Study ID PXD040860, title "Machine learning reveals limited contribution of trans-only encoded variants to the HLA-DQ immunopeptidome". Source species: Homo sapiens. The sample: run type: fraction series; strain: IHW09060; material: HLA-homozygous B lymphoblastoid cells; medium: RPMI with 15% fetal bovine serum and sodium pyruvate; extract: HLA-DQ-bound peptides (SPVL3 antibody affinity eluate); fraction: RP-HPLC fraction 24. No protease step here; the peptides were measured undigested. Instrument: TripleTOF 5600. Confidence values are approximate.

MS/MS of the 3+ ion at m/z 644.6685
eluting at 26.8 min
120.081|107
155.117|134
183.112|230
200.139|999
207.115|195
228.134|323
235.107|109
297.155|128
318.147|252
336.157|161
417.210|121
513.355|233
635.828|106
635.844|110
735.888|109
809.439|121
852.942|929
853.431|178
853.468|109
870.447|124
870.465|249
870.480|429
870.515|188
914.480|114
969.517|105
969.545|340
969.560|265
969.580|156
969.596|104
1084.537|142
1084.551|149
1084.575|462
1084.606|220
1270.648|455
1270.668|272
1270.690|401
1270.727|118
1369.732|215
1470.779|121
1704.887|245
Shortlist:
1. NISFTVWDVGGQDKIRP | 0.99
Modifications: none | Intensity explained: 66% | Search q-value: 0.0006
Marked peaks: immonium F at 120.08, a2 at 200.14, internal SF-CO at 207.12, b2 at 228.13, internal SF at 235.11, b3-H2O at 297.16, internal SFT-H2O at 318.15, internal SFT at 336.16, y4 at 513.36, y11²⁺ at 635.83, y13²⁺ at 735.89, y14²⁺ at 809.44, y15²⁺ at 852.94, y15²⁺ iso1 at 853.43, y8-NH3 at 853.47, y8 at 870.48, y9 at 969.55, y10 at 1084.58, y11 at 1270.65, y12 at 1369.73, y13 at 1470.78, y15 at 1704.89